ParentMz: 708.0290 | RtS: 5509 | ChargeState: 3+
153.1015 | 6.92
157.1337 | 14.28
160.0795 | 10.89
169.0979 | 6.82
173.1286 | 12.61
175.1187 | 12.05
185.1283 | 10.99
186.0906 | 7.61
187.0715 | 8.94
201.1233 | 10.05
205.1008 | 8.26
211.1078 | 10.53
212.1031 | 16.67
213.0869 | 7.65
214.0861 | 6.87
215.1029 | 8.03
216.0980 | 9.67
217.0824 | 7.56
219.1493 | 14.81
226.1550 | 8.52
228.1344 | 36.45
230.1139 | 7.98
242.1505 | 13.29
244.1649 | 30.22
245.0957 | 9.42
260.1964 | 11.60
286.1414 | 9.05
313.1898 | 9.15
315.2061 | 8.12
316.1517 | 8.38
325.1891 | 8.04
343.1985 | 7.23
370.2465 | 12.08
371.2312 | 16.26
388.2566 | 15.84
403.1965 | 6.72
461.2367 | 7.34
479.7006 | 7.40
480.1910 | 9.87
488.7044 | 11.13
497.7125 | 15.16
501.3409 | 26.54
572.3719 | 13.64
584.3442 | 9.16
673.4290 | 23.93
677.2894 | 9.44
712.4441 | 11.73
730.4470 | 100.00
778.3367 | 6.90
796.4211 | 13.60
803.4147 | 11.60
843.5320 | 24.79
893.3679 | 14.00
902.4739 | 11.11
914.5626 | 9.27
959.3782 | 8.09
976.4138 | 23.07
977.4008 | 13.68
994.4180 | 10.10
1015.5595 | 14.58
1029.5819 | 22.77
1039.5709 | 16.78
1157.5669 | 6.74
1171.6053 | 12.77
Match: VQSM(+15.99)TNTDTVDAIGTAIQIK [near certain]
Mods: oxidation on M4; Molecular formula: C88H152N24O34S; Calculated mass: 2121.0623 Da; Error: +1.3 ppm; Protein match: 4-hydroxy-3-methylbut-2-en-1-yl diphosphate synthase (flavodoxin) (ispG, Q1LLJ1); Protein's organism: Cupriavidus metallidurans; Order taken from the database: V1-Q2, S3-N6, I19-K20
Assignments: 730.4470 (y7), 228.1344 (b2), 501.3409 (y4), 843.5320 (y8), 673.4290 (y6), 976.4138 (b9-H2O), 1029.5819 (y10), 212.1031 (int. GTA-H2O), 371.2312 (y3-NH3), 388.2566 (y3), 157.1337 (int. AI-CO), 893.3679 (b8), 977.4008 (b9-NH3), 572.3719 (y5), 242.1505 (int. IQ), 173.1286 (int. TV-CO), 370.2465 (y3-H2O), 712.4441 (y7-H2O), 260.1964 (y2), 185.1283 (int. AI), 211.1078 (b2-NH3), 994.4180 (b9), 201.1233 (int. TV), 216.0980 (int. QS), 677.2894 (b6), 914.5626 (y9), 313.1898 (int. AIQ), 286.1414 (int. VDA), 187.0715 (int. DA), 316.1517 (int. DTV), 215.1029 (int. VD), 230.1139 (int. GTA), 217.0824 (int. TD), 343.1985 (int. AIGT), 778.3367 (b7)

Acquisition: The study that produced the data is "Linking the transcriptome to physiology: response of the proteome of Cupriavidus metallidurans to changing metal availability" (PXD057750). Sample from Cupriavidus metallidurans CH34. Sample conditions: medium: Tris-buffered mineral salt medium with sodium gluconate. Proteins were cut into peptides with trypsin. MS/MS on Orbitrap Exploris 480, fragmentation by HCD.